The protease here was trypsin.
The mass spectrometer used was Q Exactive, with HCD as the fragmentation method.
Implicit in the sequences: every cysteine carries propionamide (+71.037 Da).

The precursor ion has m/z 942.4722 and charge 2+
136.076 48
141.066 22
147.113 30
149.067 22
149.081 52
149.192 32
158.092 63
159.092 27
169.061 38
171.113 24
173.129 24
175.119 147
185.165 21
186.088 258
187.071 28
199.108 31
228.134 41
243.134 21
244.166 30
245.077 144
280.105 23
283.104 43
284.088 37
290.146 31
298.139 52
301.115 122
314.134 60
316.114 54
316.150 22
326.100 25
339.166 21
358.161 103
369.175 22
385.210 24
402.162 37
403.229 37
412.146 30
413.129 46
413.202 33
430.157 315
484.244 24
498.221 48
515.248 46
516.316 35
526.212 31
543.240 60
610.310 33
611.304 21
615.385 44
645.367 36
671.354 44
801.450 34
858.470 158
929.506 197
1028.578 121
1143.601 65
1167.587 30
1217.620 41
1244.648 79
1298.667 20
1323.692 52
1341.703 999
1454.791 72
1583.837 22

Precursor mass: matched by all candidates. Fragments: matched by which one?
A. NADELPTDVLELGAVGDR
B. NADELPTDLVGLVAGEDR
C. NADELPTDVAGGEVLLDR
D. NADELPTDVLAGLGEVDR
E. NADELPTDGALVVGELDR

The peptide is NADELPTDVAGGEVLLDR (C).

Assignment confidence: 99%
Peak labels:
a2 158.092
b2-NH3 169.061
int(VA) 171.113
y1 175.119
b2 186.088
int(AD) 187.071
int(PT) 199.108
int(VAG) 228.134
int(EL) 243.134
int(DE) 245.077
b3-H2O 283.104
b3-NH3 284.088
y2 290.146
int(TDV-H2O) 298.139
b3 301.115
int(PTD) 314.134
int(ADE) 316.114
int(TDV) 316.150
int(DEL) 358.161
a4 402.162
y3 403.229
b4-H2O 412.146
b4-NH3 413.129
int(PTDV) 413.202
b4 430.157
int(PTDVA) 484.244
a5 515.248
y4 516.316
b5-NH3 526.212
b5 543.240
y5 615.385
y13^2 671.354
y7 801.450
y8 858.470
y9 929.506
y10 1028.578
y11 1143.601
y12 1244.648
y13-H2O 1323.692
y13 1341.703
y14 1454.791
y15 1583.837